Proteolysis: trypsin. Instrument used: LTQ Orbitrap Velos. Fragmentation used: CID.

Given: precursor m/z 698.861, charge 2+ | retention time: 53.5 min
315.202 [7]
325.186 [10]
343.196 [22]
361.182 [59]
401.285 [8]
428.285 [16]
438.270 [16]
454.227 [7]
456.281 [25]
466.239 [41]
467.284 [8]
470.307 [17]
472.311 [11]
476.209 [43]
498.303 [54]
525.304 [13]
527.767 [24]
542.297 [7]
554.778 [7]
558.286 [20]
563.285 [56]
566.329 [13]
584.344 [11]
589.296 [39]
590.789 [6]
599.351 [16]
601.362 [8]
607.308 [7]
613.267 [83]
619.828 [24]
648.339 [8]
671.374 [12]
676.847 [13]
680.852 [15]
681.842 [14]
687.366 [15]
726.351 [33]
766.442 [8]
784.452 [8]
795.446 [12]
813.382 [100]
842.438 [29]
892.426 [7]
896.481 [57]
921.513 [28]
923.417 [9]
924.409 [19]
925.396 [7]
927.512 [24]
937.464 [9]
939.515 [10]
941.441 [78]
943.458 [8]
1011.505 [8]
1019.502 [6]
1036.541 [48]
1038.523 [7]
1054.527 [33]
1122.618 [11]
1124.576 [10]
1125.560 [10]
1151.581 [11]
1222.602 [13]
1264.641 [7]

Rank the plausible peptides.
TGLALQSLHDGER 0.99

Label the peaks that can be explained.
315.202 a4 | 325.186 b4-H2O | 343.196 b4 | 361.182 y3 | 428.285 a5 | 438.270 b5-H2O | 456.281 b5 | 466.239 int(QSLH) | 476.209 y4 | 527.767 y9(2+) | 563.285 y10(2+) | 566.329 b6-H2O | 584.344 b6 | 613.267 y5 | 619.828 y11(2+) | 648.339 y12(2+) | 671.374 b7 | 726.351 y6 | 766.442 b8-H2O | 784.452 b8 | 813.382 y7 | 921.513 b9 | 924.409 y8-NH3 | 941.441 y8 | 1036.541 b10 | 1054.527 y9 | 1125.560 y10 | 1222.602 b12

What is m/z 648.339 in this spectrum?
The annotation at m/z 648.339 is y12(2+), which stands for the last 12 residues (GLALQSLHDGER), charge 2+.

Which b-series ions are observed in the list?
b4, b5, b6, b7, b8, b9, b10 and b12.